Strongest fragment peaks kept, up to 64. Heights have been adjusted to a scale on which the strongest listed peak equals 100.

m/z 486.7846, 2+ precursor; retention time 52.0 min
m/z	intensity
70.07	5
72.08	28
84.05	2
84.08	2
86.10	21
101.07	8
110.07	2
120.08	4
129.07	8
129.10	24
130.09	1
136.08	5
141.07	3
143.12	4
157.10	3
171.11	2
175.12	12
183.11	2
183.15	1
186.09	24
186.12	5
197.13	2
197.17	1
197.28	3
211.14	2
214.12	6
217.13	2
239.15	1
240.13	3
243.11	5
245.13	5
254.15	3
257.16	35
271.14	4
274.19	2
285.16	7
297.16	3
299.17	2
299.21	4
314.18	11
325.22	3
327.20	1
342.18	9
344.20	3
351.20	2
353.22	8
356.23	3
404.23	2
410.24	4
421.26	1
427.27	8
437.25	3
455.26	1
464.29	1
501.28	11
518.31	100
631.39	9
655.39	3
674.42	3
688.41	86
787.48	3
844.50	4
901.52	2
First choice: AGGVGIPFVR
Confidence: 0.99
Not ruled out: none close
Monoisotopic mass: 971.5553 Da
Intensity explained: 86%
Bonds covered: 9 of 9
Protein's organism: Sordaria macrospora
Precursor neutral mass: 971.555 Da
Peptide ends: one end was not made by the enzyme
Annotated peaks: 70.07 immonium P, 72.08 immonium V, 86.10 immonium L/I, 101.07 a2, 120.08 immonium F, 129.07 b2, 129.10 int. GV-CO, 143.12 int. GI-CO, 157.10 int. GV, 171.11 int. GI, 175.12 y1, 183.15 int. IP-CO, 186.09 b3, 211.14 int. IP, 214.12 int. GGV, 217.13 int. PF-CO, 245.13 int. PF, 257.16 y2-NH3, 271.14 int. GGVG, 274.19 y2, 285.16 b4, 314.18 a5, 327.20 int. GVGI, 342.18 b5, 344.20 int. PFV, 404.23 y3-NH3, 421.26 y3, 427.27 a6, 437.25 b6-H2O, 455.26 b6, 501.28 y4-NH3, 518.31 y4, 631.39 y5, 688.41 y6, 787.48 y7, 844.50 y8, 901.52 y9

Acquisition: Species: Sordaria macrospora. Recorded for this sample: strain: R19027 (wild type); genotype: wild type; genome: PRJNA391581; material: mycelium; time: 7 days; medium: BMM liquid medium; method: trypsin digestion, pH 8. The protein sample was treated with trypsin for digestion.